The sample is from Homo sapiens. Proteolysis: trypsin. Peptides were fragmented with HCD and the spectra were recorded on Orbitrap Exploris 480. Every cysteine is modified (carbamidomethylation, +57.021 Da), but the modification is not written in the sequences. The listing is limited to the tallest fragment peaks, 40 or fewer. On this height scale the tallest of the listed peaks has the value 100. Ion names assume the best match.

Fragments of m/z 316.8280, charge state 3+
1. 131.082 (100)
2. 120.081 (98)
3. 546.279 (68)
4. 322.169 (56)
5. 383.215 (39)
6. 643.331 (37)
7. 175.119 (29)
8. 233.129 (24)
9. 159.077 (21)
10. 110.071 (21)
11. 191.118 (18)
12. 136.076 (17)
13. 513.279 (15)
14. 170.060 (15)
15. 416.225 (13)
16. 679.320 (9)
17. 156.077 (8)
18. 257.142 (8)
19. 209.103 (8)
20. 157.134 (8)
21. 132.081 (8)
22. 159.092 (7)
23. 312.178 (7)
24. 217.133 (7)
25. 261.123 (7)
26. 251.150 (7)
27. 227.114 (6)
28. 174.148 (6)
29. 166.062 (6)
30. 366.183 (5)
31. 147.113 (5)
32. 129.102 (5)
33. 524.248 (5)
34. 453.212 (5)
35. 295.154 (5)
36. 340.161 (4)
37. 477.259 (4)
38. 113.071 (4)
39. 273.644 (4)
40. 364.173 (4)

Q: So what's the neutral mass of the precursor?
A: Using (m/z − 1.00728) × 3, the mass is 947.462 Da.

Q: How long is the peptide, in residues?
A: Number of residues: 8.

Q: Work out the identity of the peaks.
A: y1 +R 175.12; y2 +H 312.18; y3 +A 383.22; y4 +Y 546.28; y4++ 273.64; y5 +P 643.33; y5++ 322.17; b2 +SA 159.08; y2-NH3 295.15; a2 131.08; int AH 209.10; int PY-CO 233.13; int PY 261.12; imm. H 110.07; imm. F 120.08; imm. Y 136.08

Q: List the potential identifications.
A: SAFPYAHR
ID confidence: 0.99

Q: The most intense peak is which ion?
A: The peak at m/z 131.082 comes from a2, that is, the first 2 residues (SA), charge 1+, minus CO.